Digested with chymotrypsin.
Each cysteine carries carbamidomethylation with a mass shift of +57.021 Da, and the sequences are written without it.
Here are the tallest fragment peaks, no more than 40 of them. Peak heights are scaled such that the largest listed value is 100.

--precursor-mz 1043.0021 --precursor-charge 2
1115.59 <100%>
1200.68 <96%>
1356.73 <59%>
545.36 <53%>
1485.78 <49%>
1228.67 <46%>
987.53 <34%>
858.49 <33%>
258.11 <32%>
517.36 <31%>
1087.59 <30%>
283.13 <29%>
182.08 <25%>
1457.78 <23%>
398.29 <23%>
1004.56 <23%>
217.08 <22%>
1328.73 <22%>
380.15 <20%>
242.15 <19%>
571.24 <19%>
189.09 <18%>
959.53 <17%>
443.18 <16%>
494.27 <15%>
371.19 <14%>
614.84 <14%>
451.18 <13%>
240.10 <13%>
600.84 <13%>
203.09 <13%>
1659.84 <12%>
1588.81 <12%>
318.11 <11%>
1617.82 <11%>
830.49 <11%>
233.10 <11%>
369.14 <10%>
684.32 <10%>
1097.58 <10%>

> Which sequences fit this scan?
RKLFPSEEQIQEMADTY
Estimated probability: 99%

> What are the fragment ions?
182.08 y1+
283.13 y2+
398.29 b3+
545.36 b4+
858.49 b7+
987.53 b8+
494.27 b8++
1115.59 b9+
1228.67 b10+
614.84 b10++
1356.73 b11+
1485.78 b12+
380.15 y3-H2O+
451.18 y4-H2O+
1097.58 b9-H2O+
517.36 a4+
830.49 a7+
959.53 a8+
1087.59 a9+
1200.68 a10+
1328.73 a11+
1457.78 a12+
189.09 internal SE-CO
203.09 internal MA
217.08 internal SE
240.10 internal EQ-H2O
242.15 internal QI
258.11 internal EQ
318.11 internal MAD
371.19 internal EQI
443.18 internal PSEE
571.24 internal PSEEQ
684.32 internal PSEEQI

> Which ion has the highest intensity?
That's b9+ at m/z 1115.59, in other words the first 9 residues (RKLFPSEEQ), charge 1+.

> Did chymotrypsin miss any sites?
Missed after L3; count 1.